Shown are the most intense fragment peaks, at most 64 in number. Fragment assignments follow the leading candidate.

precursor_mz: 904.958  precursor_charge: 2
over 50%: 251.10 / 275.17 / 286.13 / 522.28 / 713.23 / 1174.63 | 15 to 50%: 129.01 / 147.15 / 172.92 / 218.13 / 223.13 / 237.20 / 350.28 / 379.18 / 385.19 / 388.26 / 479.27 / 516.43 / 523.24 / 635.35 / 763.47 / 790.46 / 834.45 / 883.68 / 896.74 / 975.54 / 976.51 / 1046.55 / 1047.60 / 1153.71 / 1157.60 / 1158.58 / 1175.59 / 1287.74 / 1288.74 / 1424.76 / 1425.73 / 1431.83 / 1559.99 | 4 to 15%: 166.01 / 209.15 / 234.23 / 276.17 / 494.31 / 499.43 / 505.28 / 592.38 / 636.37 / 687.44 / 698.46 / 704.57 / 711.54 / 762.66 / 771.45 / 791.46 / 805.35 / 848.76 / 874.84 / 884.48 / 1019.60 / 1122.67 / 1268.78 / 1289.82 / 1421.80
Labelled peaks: 147.15 -> y(1), 218.13 -> y(2), 275.17 -> y(3), 388.26 -> y(4), 516.43 -> y(5), 687.44 -> y(7), 790.46 -> y(8), 975.54 -> y(10), 1046.55 -> y(11), 1174.63 -> y(12), 1287.74 -> y(13), 1424.76 -> y(14), 713.23 -> y(14)++, 762.66 -> y(15)++, 172.92 -> b(1), 286.13 -> b(2), 385.19 -> b(3), 522.28 -> b(4), 635.35 -> b(5), 763.47 -> b(6), 834.45 -> b(7), 1019.60 -> b(9), 1122.67 -> b(10), 1421.80 -> b(13), 711.54 -> b(13)++, 129.01 -> y(1)-H2O, 505.28 -> b(4)-NH3, 494.31 -> a(4), 523.24 -> b(4) iso1, 636.37 -> b(5) iso1, 976.51 -> y(10) iso1, 1047.60 -> y(11) iso1, 1175.59 -> y(12) iso1, 1288.74 -> y(13) iso1, 1425.73 -> y(14) iso1
Peptide: (carb)-EIVHIQAGQCGNQIGAK
Match confidence: low
Competing matches: (carb)-EIVHLQAGQCGNQIGAK (low)
The I/L forms fit the peaks equally well.

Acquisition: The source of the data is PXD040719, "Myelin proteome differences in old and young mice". The material is from Mus musculus. Sample details: strain: C57BL/6J; material: sciatic nerve myelin fraction (pooled nerves); extract: myelin isolated by sucrose gradient ultracentrifugation. The peptides result from digestion with trypsin. Instrument and fragmentation method: Orbitrap Fusion Lumos, HCD. Expect fragment mass errors of up to 0.5 m/z.